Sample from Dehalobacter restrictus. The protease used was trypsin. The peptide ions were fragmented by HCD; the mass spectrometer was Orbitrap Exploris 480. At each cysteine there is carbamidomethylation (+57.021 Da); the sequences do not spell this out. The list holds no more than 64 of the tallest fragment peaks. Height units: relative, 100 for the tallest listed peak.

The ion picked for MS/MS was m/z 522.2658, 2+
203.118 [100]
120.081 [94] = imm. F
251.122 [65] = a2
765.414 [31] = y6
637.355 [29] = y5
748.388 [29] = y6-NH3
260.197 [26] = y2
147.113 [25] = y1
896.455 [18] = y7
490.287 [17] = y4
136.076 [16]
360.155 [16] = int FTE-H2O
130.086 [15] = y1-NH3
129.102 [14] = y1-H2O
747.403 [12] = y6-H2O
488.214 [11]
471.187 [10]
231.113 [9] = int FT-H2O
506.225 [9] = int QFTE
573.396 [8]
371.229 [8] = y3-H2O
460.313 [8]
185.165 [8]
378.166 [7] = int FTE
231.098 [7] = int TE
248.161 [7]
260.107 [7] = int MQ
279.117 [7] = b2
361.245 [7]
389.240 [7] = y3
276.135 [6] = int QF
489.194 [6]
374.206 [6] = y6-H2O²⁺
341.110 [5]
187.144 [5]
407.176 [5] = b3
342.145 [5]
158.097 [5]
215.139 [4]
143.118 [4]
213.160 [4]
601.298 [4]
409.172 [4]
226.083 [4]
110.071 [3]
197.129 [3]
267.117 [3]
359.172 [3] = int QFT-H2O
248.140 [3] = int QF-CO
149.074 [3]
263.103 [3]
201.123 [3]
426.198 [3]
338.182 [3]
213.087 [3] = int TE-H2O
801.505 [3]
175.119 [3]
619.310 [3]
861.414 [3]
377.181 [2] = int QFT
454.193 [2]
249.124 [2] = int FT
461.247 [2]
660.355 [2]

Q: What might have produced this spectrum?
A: FMQFTEIK
Confidence in the match: 99%
Lower-ranked matches: n/a

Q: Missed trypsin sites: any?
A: None present.

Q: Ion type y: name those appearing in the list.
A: y1, y2, y3, y4, y5, y6 and y7.

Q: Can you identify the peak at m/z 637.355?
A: The ion at m/z 637.355 is y5, corresponding to the last 5 residues (FTEIK), charge 1+.

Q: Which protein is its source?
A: Pseudouridine synthase (GQ588_11255, A0A857DKB9), residues 235 to 242.